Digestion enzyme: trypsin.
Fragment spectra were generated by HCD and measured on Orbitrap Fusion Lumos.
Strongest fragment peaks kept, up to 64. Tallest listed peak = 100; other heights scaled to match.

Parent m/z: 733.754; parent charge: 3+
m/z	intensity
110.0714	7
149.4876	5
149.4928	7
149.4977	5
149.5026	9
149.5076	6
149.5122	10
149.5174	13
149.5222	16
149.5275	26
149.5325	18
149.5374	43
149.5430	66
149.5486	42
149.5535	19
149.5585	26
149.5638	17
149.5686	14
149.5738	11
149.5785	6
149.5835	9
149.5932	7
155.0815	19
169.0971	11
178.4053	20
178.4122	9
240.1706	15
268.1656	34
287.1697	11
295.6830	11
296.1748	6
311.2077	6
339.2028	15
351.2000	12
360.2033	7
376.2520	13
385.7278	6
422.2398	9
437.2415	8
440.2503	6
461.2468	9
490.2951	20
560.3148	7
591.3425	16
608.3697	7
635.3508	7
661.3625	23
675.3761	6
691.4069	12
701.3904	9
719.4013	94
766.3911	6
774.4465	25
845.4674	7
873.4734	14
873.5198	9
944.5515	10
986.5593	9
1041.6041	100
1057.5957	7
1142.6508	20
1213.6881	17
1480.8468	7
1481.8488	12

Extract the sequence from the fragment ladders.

The precursor, m/z 733.754 with charge state 3+, has neutral mass 2198.240 Da.

From a start of water plus a proton (19.018), the y ions read from the C-terminal end:
y? 461.2468: +442.2290 = residues left unassigned
y? 560.3148: +99.0680 = V
y? 661.3625: +101.0477 = T
y? 774.4465: +113.0840 = L/I
y? 873.5198: +99.0733 = V
y? 944.5515: +71.0317 = A
y? 1041.6041: +97.0526 = P
y? 1142.6508: +101.0467 = T
y? 1213.6881: +71.0373 = A
y? 1480.8468: +267.1587 = residues left unassigned
Last y ion to MH+: 718.40 = residues left unassigned

Series: b; read from: N-terminus; start: a proton (1.007):
b1 376.2520: +375.2447 = A with the terminal +304.21
b2 490.2951: +114.0431 = N
b3 591.3425: +101.0474 = T
b4 719.4013: +128.0588 = Q
b6 873.4734: +154.0721 = possibly G + P (order not shown)
b7 986.5593: +113.0859 = L/I
b8 1057.5957: +71.0364 = A

What the steps support is [TMTpro]-ANTQ<gap 154.0721>LATPAVLTV<gap 442.2290>; they leave the rest open. L is written for L/I.

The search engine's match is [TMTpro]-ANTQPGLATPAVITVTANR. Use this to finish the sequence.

The gap of 154.0721 is PG, calculated 154.074.
The gap of 442.2290 is TANR, calculated 442.229.
The peptide's calculated mass is 2198.234 Da.

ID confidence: secure, 99%
Assigned peaks: y4 (461.2468), y5 (560.3148), y6 (661.3625), y7 (774.4465), y8 (873.5198), y9 (944.5515), y10 (1041.6041), y11 (1142.6508), y12 (1213.6881), y15 (1480.8468), b1 (376.2520), b2 (490.2951), b3 (591.3425), b4 (719.4013), b6 (873.4734), b7 (986.5593), b8 (1057.5957), b4-H2O (701.3904), a4 (691.4069), int. PGL (268.1656), int. PGLA (339.2028), int. PGLAT (440.2503), y15+i (1481.8488)